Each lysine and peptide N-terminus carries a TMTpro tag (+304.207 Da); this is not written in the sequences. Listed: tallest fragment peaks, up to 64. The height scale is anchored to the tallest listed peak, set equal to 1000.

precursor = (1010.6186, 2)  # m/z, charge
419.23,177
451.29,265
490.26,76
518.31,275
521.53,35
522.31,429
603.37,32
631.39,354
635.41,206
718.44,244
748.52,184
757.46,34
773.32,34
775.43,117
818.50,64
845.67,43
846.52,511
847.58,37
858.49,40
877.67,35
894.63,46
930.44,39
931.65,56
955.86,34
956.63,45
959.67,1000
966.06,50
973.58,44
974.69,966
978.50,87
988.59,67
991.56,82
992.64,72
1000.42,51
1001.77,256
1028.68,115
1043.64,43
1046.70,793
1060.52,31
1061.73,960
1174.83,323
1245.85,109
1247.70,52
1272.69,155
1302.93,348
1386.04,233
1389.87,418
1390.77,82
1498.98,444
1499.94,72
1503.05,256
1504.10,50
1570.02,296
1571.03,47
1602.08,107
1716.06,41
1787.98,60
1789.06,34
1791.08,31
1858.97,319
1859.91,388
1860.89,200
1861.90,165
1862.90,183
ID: NVLSGAISPELIAK
Confidence in the match: secure
Precursor error: +0.1 ppm
Bond coverage: 13 of 13
Protein: Transcription elongation factor A protein 3 (Tcea3, P23881)
Residues the ladder does not order: none
Fragment ions:
959.67 b7
974.69 y6
1061.73 y7
1046.70 b8
846.52 b6
1498.98 b12
522.31 y2
1389.87 y11
631.39 b3
1302.93 y10
1174.83 y8
1570.02 b13
518.31 b2
451.29 y1
1503.05 y12
1001.77 prec-H2O++
718.44 b4
1386.04 b11
635.41 y3
748.52 y4
419.23 b1
1272.69 b10
775.43 b5
1028.68 b8-H2O
1245.85 y9
1602.08 y13
1390.77 y11 iso1
490.26 a2
1499.94 b12 iso1
818.50 a6
931.65 a7
1504.10 y12 iso1
1571.03 b13 iso1
956.63 y6-H2O
1043.64 y7-H2O
847.58 b6 iso1
877.67 y5
757.46 b5-H2O
603.37 a3

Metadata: The sample was prepared from Mus musculus. Sample details: strain: E14 embryonic stem cells, DPY30-mAID; material: cells; extract: immunoprecipitate; mixed conditions: vehicle (DMSO) 0 h and auxin 8 h; anti-RNA polymerase II and IgG control pull-downs. Digest: trypsin. MS2 spectra: CID, acquired on Orbitrap Fusion Lumos. Fragments were measured at unit resolution, so match them within 0.5 m/z.